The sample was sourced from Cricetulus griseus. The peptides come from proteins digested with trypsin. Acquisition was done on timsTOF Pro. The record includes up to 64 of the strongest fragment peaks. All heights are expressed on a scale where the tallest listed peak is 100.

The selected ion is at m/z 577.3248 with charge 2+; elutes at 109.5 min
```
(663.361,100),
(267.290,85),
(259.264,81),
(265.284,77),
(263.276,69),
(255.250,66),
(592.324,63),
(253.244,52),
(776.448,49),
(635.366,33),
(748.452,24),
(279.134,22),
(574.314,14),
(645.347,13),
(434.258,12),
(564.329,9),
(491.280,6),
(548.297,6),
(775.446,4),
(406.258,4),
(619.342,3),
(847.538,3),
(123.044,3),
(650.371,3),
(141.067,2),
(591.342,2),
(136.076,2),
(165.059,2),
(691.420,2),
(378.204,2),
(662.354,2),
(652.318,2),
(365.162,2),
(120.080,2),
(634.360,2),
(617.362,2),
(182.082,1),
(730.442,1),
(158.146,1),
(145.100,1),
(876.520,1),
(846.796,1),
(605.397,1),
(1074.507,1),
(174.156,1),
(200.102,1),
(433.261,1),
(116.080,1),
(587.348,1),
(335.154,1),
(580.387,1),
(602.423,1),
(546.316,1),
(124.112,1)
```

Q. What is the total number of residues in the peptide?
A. A total of 8 residues.

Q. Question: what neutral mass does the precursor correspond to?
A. 1152.635 Da, from (m/z − 1.00728) × 2.

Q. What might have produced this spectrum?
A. [+304.2071]-EGTALVPY
Confidence: 99%
Runners-up: none

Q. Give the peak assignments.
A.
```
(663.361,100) [b4],
(267.290,85) [?],
(259.264,81) [?],
(265.284,77) [?],
(263.276,69) [?],
(255.250,66) [?],
(592.324,63) [b3],
(253.244,52) [?],
(776.448,49) [b5],
(635.366,33) [a4],
(748.452,24) [a5],
(279.134,22) [y2],
(574.314,14) [b3-H2O],
(645.347,13) [b4-H2O],
(434.258,12) [b1],
(564.329,9) [a3],
(491.280,6) [b2],
(548.297,6) [?],
(775.446,4) [?],
(406.258,4) [a1],
(619.342,3) [?],
(847.538,3) [?],
(123.044,3) [?],
(650.371,3) [?],
(141.067,2) [?],
(591.342,2) [?],
(136.076,2) [imm Y],
(165.059,2) [?],
(691.420,2) [?],
(378.204,2) [y3],
(662.354,2) [?],
(652.318,2) [?],
(365.162,2) [?],
(120.080,2) [?],
(634.360,2) [?],
(617.362,2) [?],
(182.082,1) [y1],
(730.442,1) [?],
(158.146,1) [?],
(145.100,1) [?],
(876.520,1) [?],
(846.796,1) [?],
(605.397,1) [?],
(1074.507,1) [?],
(174.156,1) [?],
(200.102,1) [?],
(433.261,1) [?],
(116.080,1) [?],
(587.348,1) [?],
(335.154,1) [?],
(580.387,1) [?],
(602.423,1) [?],
(546.316,1) [?],
(124.112,1) [?]
```

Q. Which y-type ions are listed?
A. y1, y2 and y3.

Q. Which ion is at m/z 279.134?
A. m/z 279.134 represents y2, namely the last 2 residues (PY), charge 1+.

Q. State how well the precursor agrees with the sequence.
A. The error is -0.1 ppm relative to the theoretical m/z of 577.3248.